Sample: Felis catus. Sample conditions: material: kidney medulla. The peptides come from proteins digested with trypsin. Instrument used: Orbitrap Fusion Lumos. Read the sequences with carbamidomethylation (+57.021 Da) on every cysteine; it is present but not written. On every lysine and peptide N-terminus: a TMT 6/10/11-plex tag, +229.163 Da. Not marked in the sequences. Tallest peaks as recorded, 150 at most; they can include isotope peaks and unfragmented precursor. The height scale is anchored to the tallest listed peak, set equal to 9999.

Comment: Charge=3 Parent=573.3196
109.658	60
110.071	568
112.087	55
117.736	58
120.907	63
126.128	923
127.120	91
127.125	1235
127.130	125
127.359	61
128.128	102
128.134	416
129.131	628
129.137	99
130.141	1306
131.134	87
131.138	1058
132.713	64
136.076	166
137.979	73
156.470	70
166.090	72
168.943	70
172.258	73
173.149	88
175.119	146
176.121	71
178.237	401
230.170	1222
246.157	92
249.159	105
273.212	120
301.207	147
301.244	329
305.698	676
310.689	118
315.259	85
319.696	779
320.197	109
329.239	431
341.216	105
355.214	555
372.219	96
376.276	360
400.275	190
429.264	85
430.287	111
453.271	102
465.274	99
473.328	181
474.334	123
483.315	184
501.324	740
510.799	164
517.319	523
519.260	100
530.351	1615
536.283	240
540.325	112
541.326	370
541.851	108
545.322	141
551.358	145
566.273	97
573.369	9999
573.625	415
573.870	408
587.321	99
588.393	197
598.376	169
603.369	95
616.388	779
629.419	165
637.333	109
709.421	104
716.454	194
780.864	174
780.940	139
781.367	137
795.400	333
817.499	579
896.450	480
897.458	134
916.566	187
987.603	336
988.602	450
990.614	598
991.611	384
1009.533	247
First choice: AVTHALTSATPYTR
Chance of being right: 99%
Mods: only the fixed ones
Theoretical neutral mass: 1716.9362 Da
Mass error: +0.5 ppm
Matched intensity: 37%
Backbone bonds with an ion: 10 of 13
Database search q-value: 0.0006
Source protein: D-beta-hydroxybutyrate dehydrogenase, mitochondrial (BDH1, A0ABI7XA18)
Location: 340-353
Observed mass: 1716.937 Da
Fragment matches:
| m/z | ion |
|---|---|
| 130.141 | reporter ion |
| 127.125 | reporter ion |
| 230.170 | intact tag |
| 131.138 | reporter ion |
| 126.128 | reporter ion |
| 319.696 | b_4++ |
| 501.324 | b_3+ |
| 129.131 | reporter ion |
| 110.071 | imm(H) |
| 355.214 | b_5++ |
| 896.450 | y_8+ |
| 128.134 | reporter ion |
| 795.400 | y_7+ |
| 1009.533 | y_9+ |
| 536.283 | y_4+ |
| 400.275 | b_2+ |
| 483.315 | b_3-H2O+ |
| 473.328 | a_3+ |
| 136.076 | imm(Y) |
| 301.207 | b_1+ |
| 175.119 | y_1+ |
| 897.458 | y_8+ 13C |
| 127.130 | reporter ion |
| 273.212 | a_1+ |
| 310.689 | b_4-H2O++ |
| 320.197 | b_4++ 13C |
| 637.333 | y_5+ |
| 709.421 | b_5+ |
| 128.128 | reporter ion |
| 453.271 | b_7-H2O++ |
| 519.260 | y_4-NH3+ |
| 129.137 | reporter ion |
| 127.120 | reporter ion |
| 131.134 | reporter ion |
| 112.087 | imm(R-NH3) |